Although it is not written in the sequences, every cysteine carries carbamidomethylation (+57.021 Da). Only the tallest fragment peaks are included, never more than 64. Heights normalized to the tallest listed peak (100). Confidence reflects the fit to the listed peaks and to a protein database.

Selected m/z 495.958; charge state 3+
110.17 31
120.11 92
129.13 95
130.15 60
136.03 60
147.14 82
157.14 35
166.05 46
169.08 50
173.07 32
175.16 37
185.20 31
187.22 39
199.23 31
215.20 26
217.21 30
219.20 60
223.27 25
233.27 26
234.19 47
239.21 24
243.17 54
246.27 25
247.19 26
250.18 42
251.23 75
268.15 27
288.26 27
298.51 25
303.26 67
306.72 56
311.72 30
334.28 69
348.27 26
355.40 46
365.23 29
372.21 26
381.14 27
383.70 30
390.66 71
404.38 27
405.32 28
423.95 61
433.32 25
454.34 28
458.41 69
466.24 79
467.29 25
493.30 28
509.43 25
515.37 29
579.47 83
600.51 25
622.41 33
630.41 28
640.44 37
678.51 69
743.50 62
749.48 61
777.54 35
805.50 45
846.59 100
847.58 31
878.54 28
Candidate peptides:
- IHNKFPAVLYGVK - 99%
PTMs: none | Molecular formula: C72H112N18O16 | Share of listed intensity explained: 46% | Cleavages seen: 11 of 12 | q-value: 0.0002 | From protein: Large ribosomal subunit protein bL25 (rplY, P57238) | Protein positions: 22-34 | Precursor neutral mass: 1484.852 Da | Residues the ladder does not order: I1-H2
Explained peaks:
147.14 y1
246.27 y2
303.26 y3
466.24 y4
579.47 y5
678.51 y6
749.48 y7
846.59 y8
423.95 y8²⁺
251.23 b2
365.23 b3
493.30 b4
247.19 b4²⁺
640.44 b5
454.34 b8²⁺
129.13 y1-H2O
233.27 b2-H2O
348.27 b3-NH3
622.41 b5-H2O
223.27 a2
110.17 imm(H)
120.11 imm(F)
136.03 imm(Y)
467.29 y4 M+1
847.58 y8 M+1

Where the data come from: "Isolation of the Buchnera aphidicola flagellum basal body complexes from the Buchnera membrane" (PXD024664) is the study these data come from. Taxonomy: Buchnera aphidicola str. APS (Acyrthosiphon pisum). The sample: strain: APS (symbiont of Acyrthosiphon pisum); material: Buchnera cells isolated from pea aphids; host: Acyrthosiphon pisum line LSR1, 4th instar. Proteins were subjected to digestion with trypsin. Mass spectrometer used: Orbitrap Fusion. Fragments were measured at unit resolution, so match them within 0.5 m/z.